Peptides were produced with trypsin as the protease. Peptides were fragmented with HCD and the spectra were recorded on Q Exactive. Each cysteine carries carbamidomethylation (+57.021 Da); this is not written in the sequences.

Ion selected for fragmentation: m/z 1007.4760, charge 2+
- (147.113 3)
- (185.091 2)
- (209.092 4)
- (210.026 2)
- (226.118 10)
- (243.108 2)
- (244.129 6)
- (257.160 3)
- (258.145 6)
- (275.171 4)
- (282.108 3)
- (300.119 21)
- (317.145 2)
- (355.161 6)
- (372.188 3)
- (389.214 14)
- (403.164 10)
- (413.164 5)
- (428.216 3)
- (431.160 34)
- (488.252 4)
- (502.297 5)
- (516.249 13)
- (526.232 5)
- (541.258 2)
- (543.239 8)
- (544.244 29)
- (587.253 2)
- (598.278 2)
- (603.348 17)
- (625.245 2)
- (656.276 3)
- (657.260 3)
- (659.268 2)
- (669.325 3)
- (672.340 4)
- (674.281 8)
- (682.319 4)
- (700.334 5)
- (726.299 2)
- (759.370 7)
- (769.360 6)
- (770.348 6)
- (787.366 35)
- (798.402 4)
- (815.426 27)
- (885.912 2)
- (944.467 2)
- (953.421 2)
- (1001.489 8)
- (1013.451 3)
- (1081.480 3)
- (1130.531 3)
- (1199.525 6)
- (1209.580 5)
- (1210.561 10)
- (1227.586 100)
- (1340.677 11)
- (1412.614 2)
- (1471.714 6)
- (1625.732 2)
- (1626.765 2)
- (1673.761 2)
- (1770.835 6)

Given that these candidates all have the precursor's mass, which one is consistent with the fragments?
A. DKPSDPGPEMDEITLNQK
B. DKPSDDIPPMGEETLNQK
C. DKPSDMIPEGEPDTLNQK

C
Matched fragment ions of the b and y series: 13 for A, 13 for B and 23 for C.

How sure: very high
Peak identities:
147.113	y1
275.171	y2
389.214	y3
502.297	y4
603.348	y5
815.426	y7
944.467	y8
1001.489	y9
1130.531	y10
1227.586	y11
1340.677	y12
1471.714	y13
1673.761	y15
1770.835	y16
885.912	y16++
244.129	b2
428.216	b4
543.239	b5
674.281	b6
787.366	b7
1013.451	b9
1199.525	b11
1625.732	b15
257.160	y2-H2O
258.145	y2-NH3
372.188	y3-NH3
798.402	y7-NH3
1209.580	y11-H2O
1210.561	y11-NH3
226.118	b2-H2O
656.276	b6-H2O
657.260	b6-NH3
769.360	b7-H2O
759.370	a7
185.091	internal PS
243.108	internal NQ
282.108	internal PSD-H2O
300.119	internal PSD
413.164	internal PEGE
431.160	internal PSDM
541.258	internal PDTLN
544.244	internal PSDMI
625.245	internal PEGEPD